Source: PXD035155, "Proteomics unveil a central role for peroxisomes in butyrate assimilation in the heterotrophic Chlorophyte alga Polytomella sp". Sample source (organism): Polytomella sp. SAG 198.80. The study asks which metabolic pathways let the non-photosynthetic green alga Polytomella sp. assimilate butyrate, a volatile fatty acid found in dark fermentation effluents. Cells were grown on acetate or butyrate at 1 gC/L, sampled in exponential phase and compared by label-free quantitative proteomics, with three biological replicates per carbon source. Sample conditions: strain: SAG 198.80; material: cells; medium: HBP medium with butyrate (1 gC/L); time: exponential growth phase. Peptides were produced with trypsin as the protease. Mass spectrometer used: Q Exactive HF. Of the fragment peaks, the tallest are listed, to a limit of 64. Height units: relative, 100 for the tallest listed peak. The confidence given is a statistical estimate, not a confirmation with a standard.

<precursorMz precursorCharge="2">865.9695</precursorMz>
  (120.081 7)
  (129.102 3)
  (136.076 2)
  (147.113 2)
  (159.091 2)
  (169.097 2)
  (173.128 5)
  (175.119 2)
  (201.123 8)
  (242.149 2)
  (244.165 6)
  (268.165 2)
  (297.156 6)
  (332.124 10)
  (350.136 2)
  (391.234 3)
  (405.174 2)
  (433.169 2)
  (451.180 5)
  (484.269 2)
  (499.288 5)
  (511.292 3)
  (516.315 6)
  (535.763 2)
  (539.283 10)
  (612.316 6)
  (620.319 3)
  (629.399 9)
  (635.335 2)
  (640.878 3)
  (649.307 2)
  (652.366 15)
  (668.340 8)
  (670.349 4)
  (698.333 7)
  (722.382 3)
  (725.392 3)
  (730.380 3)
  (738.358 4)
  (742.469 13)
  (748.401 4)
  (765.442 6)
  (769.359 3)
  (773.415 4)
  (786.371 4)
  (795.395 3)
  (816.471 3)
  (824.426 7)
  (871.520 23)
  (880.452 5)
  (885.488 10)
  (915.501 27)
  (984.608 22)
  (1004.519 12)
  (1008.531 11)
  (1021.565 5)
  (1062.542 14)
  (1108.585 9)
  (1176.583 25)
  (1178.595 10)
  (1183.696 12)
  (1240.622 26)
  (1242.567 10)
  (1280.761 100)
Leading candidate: DSFTPAQLELIQQLK
Est. probability: 99%
Not ruled out: nothing close
Formula: C78H127N19O25 | Explained intensity: 48% | Backbone bonds with an ion: 9 of 14 | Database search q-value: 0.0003 | From protein: CRAL-TRIO domain-containing protein (PPAR00522_LOCUS22163, A0A7S0VLS0) | Protein positions: 6-20
Ions assigned:
  (120.081 7) (Imm-F)
  (129.102 3) (y1-H2O)
  (136.076 2) (?)
  (147.113 2) (y1)
  (159.091 2) (?)
  (169.097 2) (internal PA)
  (173.128 5) (?)
  (175.119 2) (?)
  (201.123 8) (?)
  (242.149 2) (internal QL)
  (244.165 6) (?)
  (268.165 2) (?)
  (297.156 6) (internal PAQ)
  (332.124 10) (b3-H2O)
  (350.136 2) (b3)
  (391.234 3) (?)
  (405.174 2) (?)
  (433.169 2) (b4-H2O)
  (451.180 5) (b4)
  (484.269 2) (?)
  (499.288 5) (y4-NH3)
  (511.292 3) (?)
  (516.315 6) (y4)
  (535.763 2) (?)
  (539.283 10) (internal PAQLE)
  (612.316 6) (?)
  (620.319 3) (?)
  (629.399 9) (y5)
  (635.335 2) (?)
  (640.878 3) (y11(2+))
  (649.307 2) (?)
  (652.366 15) (internal PAQLEL)
  (668.340 8) (?)
  (670.349 4) (?)
  (698.333 7) (?)
  (722.382 3) (?)
  (725.392 3) (?)
  (730.380 3) (?)
  (738.358 4) (?)
  (742.469 13) (y6)
  (748.401 4) (?)
  (765.442 6) (?)
  (769.359 3) (?)
  (773.415 4) (?)
  (786.371 4) (?)
  (795.395 3) (?)
  (816.471 3) (?)
  (824.426 7) (?)
  (871.520 23) (y7)
  (880.452 5) (?)
  (885.488 10) (?)
  (915.501 27) (?)
  (984.608 22) (y8)
  (1004.519 12) (?)
  (1008.531 11) (?)
  (1021.565 5) (?)
  (1062.542 14) (?)
  (1108.585 9) (?)
  (1176.583 25) (?)
  (1178.595 10) (?)
  (1183.696 12) (y10)
  (1240.622 26) (?)
  (1242.567 10) (?)
  (1280.761 100) (y11)